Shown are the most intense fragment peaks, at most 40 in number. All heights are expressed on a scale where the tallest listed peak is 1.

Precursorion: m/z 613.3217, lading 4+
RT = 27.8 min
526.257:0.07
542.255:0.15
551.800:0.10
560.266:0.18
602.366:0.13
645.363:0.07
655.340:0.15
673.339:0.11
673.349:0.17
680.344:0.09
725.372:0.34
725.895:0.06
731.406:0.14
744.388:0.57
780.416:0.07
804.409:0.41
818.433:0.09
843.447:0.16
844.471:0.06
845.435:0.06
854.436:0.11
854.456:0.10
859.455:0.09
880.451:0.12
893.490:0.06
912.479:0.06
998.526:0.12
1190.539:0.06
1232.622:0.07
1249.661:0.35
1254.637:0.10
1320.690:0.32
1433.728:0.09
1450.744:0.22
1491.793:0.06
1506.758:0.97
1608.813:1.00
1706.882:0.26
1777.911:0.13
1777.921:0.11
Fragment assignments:
y6	602.366
y7 +E	731.406
y8 +Q	859.455
y10²⁺ +SR	551.800
y11 +F	1249.661
y12 +A	1320.690
y13²⁺ +E	725.372
y14 +G	1506.758
y15²⁺ +T	804.409
y16 +V	1706.882
y17 +A	1777.921
b5	560.266
b6 +L	673.349
b7 +A	744.388
b8 +V	843.447
y9-NH3	998.526
y11-NH3	1232.622
y16-NH3²⁺	845.435
y17-H2O²⁺	880.451
b5-H2O	542.255
b6-H2O	655.340
Rank 1: KTNDTLAVTGEAFSRQESGVALR
Estimated confidence: near certain
Also possible: none
Modified residues: none
Theoretical neutral mass: 2449.2561 Da
Mass error: +0.6 ppm
Intensity explained: 66%
Backbone bonds with an ion: 12 of 22
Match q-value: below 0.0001
Measured neutral mass: 2449.258 Da
Order taken from the database: K1-T5, S14-R15, S18-R23

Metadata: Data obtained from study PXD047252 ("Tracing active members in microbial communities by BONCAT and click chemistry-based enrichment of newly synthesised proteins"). Organisms in this study: Saccharomyces cerevisiae and Escherichia coli str. K-12 substr. W3110. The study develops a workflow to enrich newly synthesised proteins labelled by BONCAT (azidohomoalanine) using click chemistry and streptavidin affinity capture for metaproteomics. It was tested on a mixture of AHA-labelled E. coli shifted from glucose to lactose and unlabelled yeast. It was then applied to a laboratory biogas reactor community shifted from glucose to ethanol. The sample: extract: newly synthesised protein eluate (amino acid-blocked streptavidin beads). Proteolysis: trypsin. The instrument in this experiment was Bruker Daltonics timsTOF series.